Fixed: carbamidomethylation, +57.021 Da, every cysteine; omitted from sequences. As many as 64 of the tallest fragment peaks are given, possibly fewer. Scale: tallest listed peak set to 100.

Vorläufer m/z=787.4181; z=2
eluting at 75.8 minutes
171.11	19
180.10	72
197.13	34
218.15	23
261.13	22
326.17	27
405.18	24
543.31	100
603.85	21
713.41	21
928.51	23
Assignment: IM[Oxidation]SGLQNTGLPLDAK (confidence 90%)
Mods: oxidation on M2 | Theoretical neutral mass: 1572.8181 Da | Mass error: +2.2 ppm | Backbone bonds with an ion: 6 of 14 | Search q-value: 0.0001 | Protein match: Peptidase M48, Ste24p (yggG, Q1LJF4) | Position in protein: 77-91 | Observed mass: 1572.822 Da
Interpreted peaks:
- int(GL), 171.11
- b2-64, 197.13
- y2, 218.15
- b2, 261.13
- int(PLD), 326.17
- b4, 405.18
- y5, 543.31
- y7, 713.41
- y9, 928.51

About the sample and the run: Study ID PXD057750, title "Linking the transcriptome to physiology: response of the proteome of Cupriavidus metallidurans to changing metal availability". Sample source (organism): Cupriavidus metallidurans CH34. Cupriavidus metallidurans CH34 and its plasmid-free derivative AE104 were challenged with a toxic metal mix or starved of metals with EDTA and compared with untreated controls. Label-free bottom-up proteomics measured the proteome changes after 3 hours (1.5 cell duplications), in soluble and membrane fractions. Conditions of this sample: medium: Tris-buffered mineral salt medium with sodium gluconate. The protein sample was treated with trypsin for digestion. Spectra were recorded on Orbitrap Exploris 480 using HCD fragmentation.